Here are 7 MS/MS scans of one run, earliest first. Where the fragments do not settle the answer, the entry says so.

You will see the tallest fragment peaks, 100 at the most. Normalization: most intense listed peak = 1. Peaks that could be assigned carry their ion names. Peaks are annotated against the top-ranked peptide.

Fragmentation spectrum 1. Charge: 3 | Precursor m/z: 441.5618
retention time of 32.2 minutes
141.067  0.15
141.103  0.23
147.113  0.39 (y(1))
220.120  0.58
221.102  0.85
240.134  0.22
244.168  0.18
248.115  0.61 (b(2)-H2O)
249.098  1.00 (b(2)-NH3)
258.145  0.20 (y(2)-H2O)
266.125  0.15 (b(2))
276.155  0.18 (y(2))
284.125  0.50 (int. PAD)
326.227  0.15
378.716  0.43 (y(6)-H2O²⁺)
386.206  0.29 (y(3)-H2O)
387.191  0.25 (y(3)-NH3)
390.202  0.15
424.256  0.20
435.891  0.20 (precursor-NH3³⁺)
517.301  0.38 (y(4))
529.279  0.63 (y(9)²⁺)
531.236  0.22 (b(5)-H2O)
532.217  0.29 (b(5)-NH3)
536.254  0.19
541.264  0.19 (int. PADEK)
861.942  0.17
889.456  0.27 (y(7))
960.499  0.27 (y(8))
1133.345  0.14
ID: QHPADEKLQEK
Posterior probability: 99%
Calculated mass: 1321.6626 Da; Precursor mass error: +0.7 ppm; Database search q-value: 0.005; Precursor neutral mass: 1321.664 Da

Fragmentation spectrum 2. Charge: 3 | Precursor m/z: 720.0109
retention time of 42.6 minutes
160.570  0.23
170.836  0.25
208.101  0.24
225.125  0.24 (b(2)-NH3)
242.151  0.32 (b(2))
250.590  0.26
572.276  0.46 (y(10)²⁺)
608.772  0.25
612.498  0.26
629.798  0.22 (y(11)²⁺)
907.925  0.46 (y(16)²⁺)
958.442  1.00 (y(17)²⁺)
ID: LQTEEQAVDSEGDSSLHRR picked at isotope +1
Posterior probability: 60%
Precursor neutral mass: 2157.011 Da (M+1 peak)

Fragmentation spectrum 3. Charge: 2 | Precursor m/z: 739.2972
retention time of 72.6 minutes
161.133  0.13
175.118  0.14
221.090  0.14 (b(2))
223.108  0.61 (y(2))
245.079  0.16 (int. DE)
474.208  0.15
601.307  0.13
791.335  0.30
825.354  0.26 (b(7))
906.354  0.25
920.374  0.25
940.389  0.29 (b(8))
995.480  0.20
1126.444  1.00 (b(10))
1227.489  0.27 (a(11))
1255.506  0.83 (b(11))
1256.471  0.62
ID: YGDFRADDADEFG
Posterior probability: 90%
Calculated mass: 1476.5794 Da; Precursor mass error: +0.3 ppm; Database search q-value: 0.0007; Precursor neutral mass: 1476.580 Da

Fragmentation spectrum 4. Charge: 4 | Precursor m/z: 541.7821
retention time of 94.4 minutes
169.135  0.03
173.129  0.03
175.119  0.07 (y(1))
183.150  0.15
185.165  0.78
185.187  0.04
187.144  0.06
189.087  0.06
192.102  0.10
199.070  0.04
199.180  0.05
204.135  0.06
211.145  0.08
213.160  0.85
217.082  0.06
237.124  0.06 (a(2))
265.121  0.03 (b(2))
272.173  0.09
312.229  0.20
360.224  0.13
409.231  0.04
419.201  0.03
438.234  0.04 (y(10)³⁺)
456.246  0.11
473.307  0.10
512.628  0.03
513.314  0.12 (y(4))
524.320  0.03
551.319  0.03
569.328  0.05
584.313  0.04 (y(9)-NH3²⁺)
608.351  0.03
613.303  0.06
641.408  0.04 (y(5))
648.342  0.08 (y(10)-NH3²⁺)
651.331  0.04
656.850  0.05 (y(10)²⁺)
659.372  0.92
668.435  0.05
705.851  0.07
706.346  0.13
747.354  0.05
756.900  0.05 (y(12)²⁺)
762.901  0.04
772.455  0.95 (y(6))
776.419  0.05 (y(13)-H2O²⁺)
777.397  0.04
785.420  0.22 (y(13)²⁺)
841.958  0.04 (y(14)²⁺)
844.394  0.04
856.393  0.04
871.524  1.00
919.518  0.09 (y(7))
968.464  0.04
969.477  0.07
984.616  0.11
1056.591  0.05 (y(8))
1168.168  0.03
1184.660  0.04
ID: YTDTLGSIQQHFMKPLQR picked at isotope +1
Posterior probability: 99%
Calculated mass: 2162.0943 Da; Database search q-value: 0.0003; Precursor neutral mass: 2163.099 Da (M+1 peak)

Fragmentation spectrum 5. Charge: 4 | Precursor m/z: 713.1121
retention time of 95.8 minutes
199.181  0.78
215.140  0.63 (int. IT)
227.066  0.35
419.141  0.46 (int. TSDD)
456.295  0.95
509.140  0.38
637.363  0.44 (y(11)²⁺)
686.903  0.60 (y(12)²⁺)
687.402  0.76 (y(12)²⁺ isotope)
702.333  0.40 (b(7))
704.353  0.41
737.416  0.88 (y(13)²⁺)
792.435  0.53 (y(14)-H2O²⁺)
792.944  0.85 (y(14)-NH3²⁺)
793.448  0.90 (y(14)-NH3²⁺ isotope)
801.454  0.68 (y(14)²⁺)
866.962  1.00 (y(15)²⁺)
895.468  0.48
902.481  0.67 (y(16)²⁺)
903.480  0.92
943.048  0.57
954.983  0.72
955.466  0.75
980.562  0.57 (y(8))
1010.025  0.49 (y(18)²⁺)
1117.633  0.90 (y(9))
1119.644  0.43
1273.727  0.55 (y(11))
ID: VAITSDDESQAMQTVGVHSIVQQLHR
Posterior probability: 90%
Calculated mass: 2848.4138 Da; Precursor mass error: +1.9 ppm; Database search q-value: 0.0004; Precursor neutral mass: 2848.419 Da

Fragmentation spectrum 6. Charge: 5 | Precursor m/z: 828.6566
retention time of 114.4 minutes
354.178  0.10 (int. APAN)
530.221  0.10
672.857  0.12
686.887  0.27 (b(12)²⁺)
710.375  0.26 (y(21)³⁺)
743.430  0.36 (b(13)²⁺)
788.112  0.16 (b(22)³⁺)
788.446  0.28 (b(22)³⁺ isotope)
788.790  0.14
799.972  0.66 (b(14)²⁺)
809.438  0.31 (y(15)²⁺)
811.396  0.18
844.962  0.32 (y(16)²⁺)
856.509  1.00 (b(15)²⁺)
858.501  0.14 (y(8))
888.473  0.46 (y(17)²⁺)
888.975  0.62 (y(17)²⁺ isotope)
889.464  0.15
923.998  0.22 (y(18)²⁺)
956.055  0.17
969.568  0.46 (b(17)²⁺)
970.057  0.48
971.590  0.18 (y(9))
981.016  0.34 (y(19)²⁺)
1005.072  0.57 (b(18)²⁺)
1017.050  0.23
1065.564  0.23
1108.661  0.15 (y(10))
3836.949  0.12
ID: LAELLLEREPAHLLLPEAPANASAEGVSHHLALQLTNAK picked at isotope +2
Posterior probability: 85%
Calculated mass: 4136.2382 Da; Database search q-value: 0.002; Precursor neutral mass: 4138.247 Da (M+2 peak)

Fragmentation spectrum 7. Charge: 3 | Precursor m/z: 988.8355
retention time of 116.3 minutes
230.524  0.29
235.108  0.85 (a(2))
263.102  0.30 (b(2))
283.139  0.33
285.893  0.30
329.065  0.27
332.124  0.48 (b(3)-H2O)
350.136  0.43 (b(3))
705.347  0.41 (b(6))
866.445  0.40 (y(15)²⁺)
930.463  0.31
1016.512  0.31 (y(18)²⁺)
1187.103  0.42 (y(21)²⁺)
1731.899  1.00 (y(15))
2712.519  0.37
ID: DFSLELEVN[+0.9840]GKPVTSDEYLEHSLTLK
Posterior probability: 30%
Runners-up: DFSLELEVNGKPVTSDEYLEHSLTLK picked at isotope +1 (25%)
The 1 Da shift has two readings: isotope or deamidation.
Precursor neutral mass: 2963.485 Da

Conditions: Sample organism: Mus musculus. The protease used was trypsin. Recorded with HCD fragmentation (instrument: Orbitrap Exploris 480).